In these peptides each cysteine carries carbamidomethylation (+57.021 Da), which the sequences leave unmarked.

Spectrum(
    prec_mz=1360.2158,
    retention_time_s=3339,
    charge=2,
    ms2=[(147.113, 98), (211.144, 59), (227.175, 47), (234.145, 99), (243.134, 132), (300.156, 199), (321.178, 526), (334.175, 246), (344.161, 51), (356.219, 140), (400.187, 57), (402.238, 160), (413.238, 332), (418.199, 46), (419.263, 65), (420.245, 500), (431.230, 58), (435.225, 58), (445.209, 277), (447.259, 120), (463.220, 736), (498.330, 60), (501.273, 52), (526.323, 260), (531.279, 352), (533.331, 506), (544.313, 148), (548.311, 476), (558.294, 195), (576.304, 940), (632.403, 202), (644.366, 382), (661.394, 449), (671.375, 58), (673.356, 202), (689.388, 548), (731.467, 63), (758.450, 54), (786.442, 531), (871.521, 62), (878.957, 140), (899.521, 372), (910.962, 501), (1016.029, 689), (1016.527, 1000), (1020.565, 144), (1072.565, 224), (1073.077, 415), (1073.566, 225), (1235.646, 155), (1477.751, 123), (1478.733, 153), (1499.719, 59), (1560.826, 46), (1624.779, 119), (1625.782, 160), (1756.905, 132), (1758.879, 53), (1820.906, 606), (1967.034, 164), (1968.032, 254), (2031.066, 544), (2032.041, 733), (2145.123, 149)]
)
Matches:
  YGIEILPLPVM[Oxidation]GGQSQSSDVVIVSSK (confidence 0.99)
Mods: oxidation on M11; Matched intensity: 76%; Cleavages seen: 17 of 25; Residues whose order the peaks leave open: Y1-I3, P9-V10, G12-Q14, S15-Q16, S17-D19
Peak annotations: 147.113 = y1+; 211.144 = int. LP; 227.175 = int. IL; 234.145 = y2+; 243.134 = int. IE; 300.156 = int. GIE; 321.178 = y3+; 334.175 = b3+; 356.219 = int. IEI; 402.238 = y4-H2O+; 413.238 = int. GIEI; 420.245 = y4+; 435.225 = a4+; 445.209 = b4-H2O+; 463.220 = b4+; 533.331 = y5+; 548.311 = a5+; 558.294 = b5-H2O+; 576.304 = b5+; 632.403 = y6+; 661.394 = a6+; 671.375 = b6-H2O+; 673.356 = y13-H2O++; 689.388 = b6+; 731.467 = y7+; 758.450 = a7+; 786.442 = b7+; 878.957 = y18-CH4SO++; 899.521 = b8+; 910.962 = y18++; 1016.029 = y20++; 1016.527 = y20++ M+1; 1020.565 = y10+; 1072.565 = y21++; 1235.646 = y12+; 1477.751 = y15+; 1624.779 = y16+; 1625.782 = y16+ M+1; 1756.905 = y18-CH4SO+; 1820.906 = y18+; 2031.066 = y20+

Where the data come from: Taxon: Homo sapiens. Enzyme: trypsin. The fragments were produced by HCD.